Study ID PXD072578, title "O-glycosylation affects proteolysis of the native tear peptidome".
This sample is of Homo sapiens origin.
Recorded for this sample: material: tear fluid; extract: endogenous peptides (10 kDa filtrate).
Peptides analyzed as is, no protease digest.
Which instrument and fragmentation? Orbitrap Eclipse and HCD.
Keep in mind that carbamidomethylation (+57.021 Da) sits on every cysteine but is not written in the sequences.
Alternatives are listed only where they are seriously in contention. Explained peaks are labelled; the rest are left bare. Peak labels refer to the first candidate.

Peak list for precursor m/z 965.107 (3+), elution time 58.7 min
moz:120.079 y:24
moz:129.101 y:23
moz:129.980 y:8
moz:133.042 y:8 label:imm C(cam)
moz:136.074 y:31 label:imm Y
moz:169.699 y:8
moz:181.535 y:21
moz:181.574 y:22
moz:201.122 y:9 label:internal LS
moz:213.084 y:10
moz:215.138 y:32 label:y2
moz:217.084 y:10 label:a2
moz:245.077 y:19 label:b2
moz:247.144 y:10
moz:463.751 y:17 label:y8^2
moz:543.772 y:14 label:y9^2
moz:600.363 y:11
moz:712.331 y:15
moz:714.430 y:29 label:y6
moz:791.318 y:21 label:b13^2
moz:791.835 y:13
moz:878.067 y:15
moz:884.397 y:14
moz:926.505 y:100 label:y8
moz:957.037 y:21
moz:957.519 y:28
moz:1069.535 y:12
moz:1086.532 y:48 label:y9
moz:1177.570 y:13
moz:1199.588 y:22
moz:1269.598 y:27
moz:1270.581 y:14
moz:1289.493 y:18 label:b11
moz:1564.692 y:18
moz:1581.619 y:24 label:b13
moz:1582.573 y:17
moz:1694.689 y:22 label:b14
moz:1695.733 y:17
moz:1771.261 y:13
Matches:
1. EDLSDEAERDEYELLCPDNTRKPV - highly likely, 90%
Modified residues: only the fixed ones; Chemical formula: C120H189N33O48S; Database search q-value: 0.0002; Taxon: Homo sapiens; Precursor neutral mass: 2892.299 Da; Order taken from the database: E1-D2, L3-E11, Y12-E13, P17-D18, N19-K22, P23-V24